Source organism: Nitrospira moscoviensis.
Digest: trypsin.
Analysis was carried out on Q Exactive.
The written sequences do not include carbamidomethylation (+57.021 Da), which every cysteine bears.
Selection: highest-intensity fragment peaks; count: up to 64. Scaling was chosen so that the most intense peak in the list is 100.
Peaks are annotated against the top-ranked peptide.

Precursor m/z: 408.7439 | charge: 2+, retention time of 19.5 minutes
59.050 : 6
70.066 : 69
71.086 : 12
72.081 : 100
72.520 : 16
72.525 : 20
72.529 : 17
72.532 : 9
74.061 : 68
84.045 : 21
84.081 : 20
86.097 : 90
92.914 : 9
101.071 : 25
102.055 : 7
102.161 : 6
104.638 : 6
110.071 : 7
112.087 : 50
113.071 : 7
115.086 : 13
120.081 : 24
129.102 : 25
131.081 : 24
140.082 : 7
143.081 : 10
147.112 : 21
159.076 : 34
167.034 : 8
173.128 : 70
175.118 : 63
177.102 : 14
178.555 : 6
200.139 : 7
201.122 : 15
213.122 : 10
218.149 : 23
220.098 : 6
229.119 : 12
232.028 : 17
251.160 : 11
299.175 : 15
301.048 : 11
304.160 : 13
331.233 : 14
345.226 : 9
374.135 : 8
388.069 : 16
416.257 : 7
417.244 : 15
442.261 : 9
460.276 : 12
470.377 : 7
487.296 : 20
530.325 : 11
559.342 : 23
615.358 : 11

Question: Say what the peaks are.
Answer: 147.112 is y(1), 218.149 is y(2), 331.233 is y(3), 460.276 is y(4), 559.342 is y(5), 159.076 is b(2), 129.102 is y(1)-18, 200.139 is y(2)-18, 201.122 is y(2)-17, 442.261 is y(4)-18, 74.061 is a(1), 131.081 is a(2), 72.081 is imm. V, 84.045 is imm. E-18, 84.081 is imm. K-17, 86.097 is imm. L/I, 102.055 is imm. E

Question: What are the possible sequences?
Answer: TGVVEIAK
Probability correct: 99%
Also possible: none in contention

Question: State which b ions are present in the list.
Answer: b2.

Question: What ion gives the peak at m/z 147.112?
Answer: Assignment for m/z 147.112: y(1), i.e. the last residue (K), charge 1+.